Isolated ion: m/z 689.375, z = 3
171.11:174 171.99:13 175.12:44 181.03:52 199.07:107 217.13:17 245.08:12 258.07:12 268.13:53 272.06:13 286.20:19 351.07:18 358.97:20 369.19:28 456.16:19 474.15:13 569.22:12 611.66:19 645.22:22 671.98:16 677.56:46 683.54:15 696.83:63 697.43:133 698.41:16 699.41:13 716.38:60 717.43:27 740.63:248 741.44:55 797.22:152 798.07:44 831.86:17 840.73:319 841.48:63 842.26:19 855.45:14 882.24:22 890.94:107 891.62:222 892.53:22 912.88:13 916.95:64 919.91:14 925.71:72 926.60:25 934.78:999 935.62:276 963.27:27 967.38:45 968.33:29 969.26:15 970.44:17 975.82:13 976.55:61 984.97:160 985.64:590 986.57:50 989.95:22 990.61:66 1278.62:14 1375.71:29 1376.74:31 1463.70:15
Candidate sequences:
- PTSTSLSPFYLRPPSFLR (near certain)
Chemical formula: C97H148N24O26 | Species: Homo sapiens
Peak assignments: 171.11 a2+ | 175.12 y1+ | 181.03 b2-H2O+ | 199.07 b2+ | 268.13 b3-H2O+ | 369.19 b4-H2O+ | 696.83 y11++ | 716.38 y6+ | 717.43 y6+ isotope | 740.63 y12++ | 797.22 y13++ | 840.73 y14++ | 890.94 y15++ | 925.71 y16-H2O++ | 934.78 y16++ | 984.97 y17++ | 985.64 y8+ | 986.57 y8+ isotope | 1375.71 y11-NH3+ | 1376.74 y11-NH3+ isotope

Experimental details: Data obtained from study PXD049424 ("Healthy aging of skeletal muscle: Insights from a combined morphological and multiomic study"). The sample was taken from Homo sapiens. Cryosections lysed in SDS buffer with sonication, reduced (TCEP), alkylated (IAA), S-Trap trypsin digestion; nano-LC C18 120 min gradient, DIA acquisition on Orbitrap with iRT standards; MaxQuant library-based LFQ. Sample conditions: material: skeletal muscle biopsy; clinical group: healthy (no neuromuscular disorder); extract: whole tissue protein lysate, tryptic digest. The enzyme used for digestion was trypsin. Spectra were acquired by HCD fragmentation; the instrument was Orbitrap Fusion Lumos. Expect fragment mass errors of up to 0.5 m/z.